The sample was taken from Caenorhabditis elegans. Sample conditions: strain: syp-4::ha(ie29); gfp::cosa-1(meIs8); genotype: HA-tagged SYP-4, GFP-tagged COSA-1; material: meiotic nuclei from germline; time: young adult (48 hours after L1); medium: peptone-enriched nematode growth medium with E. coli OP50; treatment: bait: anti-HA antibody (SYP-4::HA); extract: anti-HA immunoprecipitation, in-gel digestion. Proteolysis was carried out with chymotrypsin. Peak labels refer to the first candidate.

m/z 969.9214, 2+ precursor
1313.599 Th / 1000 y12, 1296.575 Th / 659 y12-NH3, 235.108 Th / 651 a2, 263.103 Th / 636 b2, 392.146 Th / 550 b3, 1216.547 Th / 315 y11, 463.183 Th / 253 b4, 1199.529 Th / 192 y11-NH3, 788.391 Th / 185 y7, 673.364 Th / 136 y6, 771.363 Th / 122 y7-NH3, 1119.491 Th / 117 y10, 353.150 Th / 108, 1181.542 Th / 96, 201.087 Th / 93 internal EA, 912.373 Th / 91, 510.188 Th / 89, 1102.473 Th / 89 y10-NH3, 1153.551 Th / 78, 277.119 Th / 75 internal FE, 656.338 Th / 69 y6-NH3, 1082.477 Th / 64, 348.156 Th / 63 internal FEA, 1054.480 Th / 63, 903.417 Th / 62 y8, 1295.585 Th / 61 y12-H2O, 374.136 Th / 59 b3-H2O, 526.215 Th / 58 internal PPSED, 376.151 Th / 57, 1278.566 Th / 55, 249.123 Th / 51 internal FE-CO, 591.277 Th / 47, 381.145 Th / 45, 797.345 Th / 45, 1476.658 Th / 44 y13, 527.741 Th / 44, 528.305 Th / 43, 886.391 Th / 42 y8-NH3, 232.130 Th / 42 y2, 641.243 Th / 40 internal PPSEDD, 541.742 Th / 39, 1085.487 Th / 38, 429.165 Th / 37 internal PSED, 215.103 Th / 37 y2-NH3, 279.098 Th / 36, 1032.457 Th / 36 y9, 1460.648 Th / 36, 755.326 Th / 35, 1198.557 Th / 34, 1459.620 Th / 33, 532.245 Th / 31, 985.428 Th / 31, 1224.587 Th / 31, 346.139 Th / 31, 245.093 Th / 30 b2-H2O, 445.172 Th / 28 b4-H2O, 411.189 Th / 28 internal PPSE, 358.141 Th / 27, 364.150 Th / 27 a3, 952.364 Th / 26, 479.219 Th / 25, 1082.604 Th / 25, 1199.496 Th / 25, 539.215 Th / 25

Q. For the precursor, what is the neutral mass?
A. 1937.828 Da, i.e. (m/z − 1.00728) × 2.

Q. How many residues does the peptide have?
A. Number of residues: 17.

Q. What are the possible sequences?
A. DFEAYPPSEDDRDGIVN
Match probability: 0.99
Alternatives: none found

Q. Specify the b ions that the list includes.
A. b2, b3 and b4.